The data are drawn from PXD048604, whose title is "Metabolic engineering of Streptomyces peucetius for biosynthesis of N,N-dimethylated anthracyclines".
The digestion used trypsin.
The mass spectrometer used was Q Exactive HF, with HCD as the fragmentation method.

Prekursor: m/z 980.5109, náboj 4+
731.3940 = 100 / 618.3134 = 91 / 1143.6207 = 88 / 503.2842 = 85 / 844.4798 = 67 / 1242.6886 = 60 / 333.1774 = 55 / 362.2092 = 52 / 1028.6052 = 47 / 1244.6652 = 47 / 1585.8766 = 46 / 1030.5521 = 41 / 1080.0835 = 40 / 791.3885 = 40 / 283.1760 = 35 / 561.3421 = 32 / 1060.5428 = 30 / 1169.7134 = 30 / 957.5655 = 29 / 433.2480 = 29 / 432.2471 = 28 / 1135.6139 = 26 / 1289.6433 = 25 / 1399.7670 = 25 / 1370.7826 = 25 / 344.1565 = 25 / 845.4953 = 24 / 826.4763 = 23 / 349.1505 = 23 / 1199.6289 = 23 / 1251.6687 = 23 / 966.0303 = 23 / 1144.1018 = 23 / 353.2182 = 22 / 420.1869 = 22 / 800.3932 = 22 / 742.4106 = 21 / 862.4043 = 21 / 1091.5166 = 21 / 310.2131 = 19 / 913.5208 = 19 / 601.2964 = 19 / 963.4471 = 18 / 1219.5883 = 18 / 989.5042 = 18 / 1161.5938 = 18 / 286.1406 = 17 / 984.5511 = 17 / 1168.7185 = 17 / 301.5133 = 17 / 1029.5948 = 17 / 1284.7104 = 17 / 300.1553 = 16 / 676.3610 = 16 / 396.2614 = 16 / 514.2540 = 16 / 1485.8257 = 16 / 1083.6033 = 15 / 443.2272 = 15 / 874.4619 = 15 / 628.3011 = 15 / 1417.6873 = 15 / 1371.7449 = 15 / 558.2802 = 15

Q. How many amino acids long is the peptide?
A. A total of 36 residues.

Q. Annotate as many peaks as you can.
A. [(333.1774, "y3"), (432.2471, "y4"), (503.2842, "y5"), (731.3940, "y7"), (844.4798, "y8"), (957.5655, "y9"), (1028.6052, "y10"), (1143.6207, "y11"), (1242.6886, "y12"), (1370.7826, "y13"), (1585.8766, "y15"), (966.0303, "y18++"), (1030.5521, "y19++"), (1080.0835, "y20++"), (1144.1018, "y21++"), (1251.6687, "y23++"), (362.2092, "b3"), (433.2480, "b4"), (618.3134, "b6"), (874.4619, "b8"), (989.5042, "b9"), (1060.5428, "b10"), (1161.5938, "b11"), (1289.6433, "b12"), (1417.6873, "b13"), (826.4763, "y8-H2O"), (1135.6139, "y21-NH3++"), (1199.6289, "y22-NH3++"), (601.2964, "b6-NH3"), (286.1406, "VDA internal"), (300.1553, "DAL internal"), (344.1565, "QQS internal"), (349.1505, "YAN internal"), (420.1869, "YANA internal"), (443.2272, "AKQD internal")]

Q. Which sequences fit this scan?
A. VVYANAKQDATQQSQQVETMITNKVDALILDAVDAK
Reliability: near certain
Could also be: n/a

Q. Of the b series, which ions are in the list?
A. b3, b4, b6, b8, b9, b10, b11, b12 and b13.

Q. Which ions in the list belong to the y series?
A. y3, y4, y5, y7, y8, y9, y10, y11, y12, y13, y15, y18, y19, y20, y21 and y23.

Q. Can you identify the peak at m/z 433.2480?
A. For m/z 433.2480, the assignment is b4: the first 4 residues (VVYA), charge 1+.

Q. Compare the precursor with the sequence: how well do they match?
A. Against the calculated m/z of 980.5084, the error is +2.6 ppm.